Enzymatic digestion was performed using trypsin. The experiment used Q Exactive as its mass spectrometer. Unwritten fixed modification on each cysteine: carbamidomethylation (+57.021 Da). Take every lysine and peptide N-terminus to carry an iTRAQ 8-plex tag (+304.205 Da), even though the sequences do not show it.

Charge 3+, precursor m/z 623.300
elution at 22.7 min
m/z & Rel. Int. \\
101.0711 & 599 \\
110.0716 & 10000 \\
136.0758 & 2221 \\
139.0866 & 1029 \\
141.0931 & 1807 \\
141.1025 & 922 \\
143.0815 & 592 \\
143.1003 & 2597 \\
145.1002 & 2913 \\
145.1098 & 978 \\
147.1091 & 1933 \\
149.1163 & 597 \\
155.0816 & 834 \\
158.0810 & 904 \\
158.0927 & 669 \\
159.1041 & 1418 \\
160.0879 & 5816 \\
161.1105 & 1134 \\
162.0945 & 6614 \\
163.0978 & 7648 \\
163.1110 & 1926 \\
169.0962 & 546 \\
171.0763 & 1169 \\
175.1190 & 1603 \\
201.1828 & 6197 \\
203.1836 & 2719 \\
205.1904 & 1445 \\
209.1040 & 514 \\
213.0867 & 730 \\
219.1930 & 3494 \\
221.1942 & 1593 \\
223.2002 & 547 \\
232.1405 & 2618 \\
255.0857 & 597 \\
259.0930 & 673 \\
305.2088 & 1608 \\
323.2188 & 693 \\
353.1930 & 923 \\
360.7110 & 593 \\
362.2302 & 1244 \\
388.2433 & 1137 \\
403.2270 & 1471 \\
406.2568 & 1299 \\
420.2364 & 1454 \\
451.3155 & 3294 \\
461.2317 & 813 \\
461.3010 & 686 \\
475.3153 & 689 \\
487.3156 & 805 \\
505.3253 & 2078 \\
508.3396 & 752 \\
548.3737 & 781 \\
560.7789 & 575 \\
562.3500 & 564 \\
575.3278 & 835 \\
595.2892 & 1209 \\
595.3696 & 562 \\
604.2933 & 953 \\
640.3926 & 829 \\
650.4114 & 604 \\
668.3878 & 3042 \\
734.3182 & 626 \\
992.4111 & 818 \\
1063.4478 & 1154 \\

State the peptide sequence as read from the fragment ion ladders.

The precursor, m/z 623.300 with charge state 3+, has neutral mass 1866.878 Da.

Starting from water plus a proton (19.018), the y series reads from the C-terminus:
y1 175.1190: +156.1012 = R
y2 232.1405: +57.0215 = G
y? 734.3182: +502.1777 = residues not identified by this step
y? 992.4111: +258.0929 = maybe E + E
y? 1063.4478: +71.0367 = A
Whole peptide (MH+) minus the last y ion: 804.44 = residues not identified by this step

b ladder as read from the N-terminus, with a proton (1.007) as the base:
b1 406.2568: +405.2495 = T with the terminal +304.21
b2 505.3253: +99.0685 = V
b3 668.3878: +163.0625 = Y

b 668.3878 plus y 1063.4478 differs from the neutral mass plus two protons by 137.06 = H

Partial sequence: TVYHA[gap 258.0929][gap 502.1777]GR.

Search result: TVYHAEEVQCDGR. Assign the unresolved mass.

Gap 258.0929 -> EE (258.085)
Gap 502.1777 -> VQC[+57.0215]D (502.185)
The whole peptide comes to 1866.884 Da, against 1866.878 measured.

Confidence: secure, 99%
Assignments: {"110.0716": "H immonium", "668.3878": "b3", "232.1405": "y2", "136.0758": "Y immonium", "505.3253": "b2", "305.2088": "whole tag", "175.1190": "y1", "403.2270": "b4²⁺", "406.2568": "b1", "1063.4478": "y9", "640.3926": "a3", "992.4111": "y8", "487.3156": "b2-H2O", "158.0927": "y1-NH3", "734.3182": "y6", "101.0711": "Q immonium"}